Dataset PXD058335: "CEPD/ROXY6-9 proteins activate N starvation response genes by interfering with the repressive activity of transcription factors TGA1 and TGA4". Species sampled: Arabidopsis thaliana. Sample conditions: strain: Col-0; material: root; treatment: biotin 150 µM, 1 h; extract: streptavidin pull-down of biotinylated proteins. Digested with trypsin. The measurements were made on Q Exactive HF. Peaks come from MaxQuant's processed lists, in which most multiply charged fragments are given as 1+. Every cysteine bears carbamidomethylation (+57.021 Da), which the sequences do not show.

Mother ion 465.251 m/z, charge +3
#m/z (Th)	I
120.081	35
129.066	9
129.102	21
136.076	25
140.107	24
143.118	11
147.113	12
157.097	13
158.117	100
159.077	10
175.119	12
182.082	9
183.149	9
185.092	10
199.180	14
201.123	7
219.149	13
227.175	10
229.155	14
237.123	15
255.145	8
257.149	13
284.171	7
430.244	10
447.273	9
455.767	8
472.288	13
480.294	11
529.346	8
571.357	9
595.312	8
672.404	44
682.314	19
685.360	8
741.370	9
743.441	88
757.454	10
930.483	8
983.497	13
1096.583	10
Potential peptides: {"SPILLEM[+15.9949]NPVHK": 0.90}
Formula: C62H104N16O18S
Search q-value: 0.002
Observed mass: 1392.731 Da
Residues whose order the peaks leave open: S1-P2, L5-E6, M7-N8, P9-V10
Labelled peaks:
- 129.102: y1-H2O
- 157.097: a2
- 983.497: y8
- 147.113: y1
- 480.294: y4
- 1096.583: y9
- 185.092: b2
- 741.370: y6
- 284.171: y2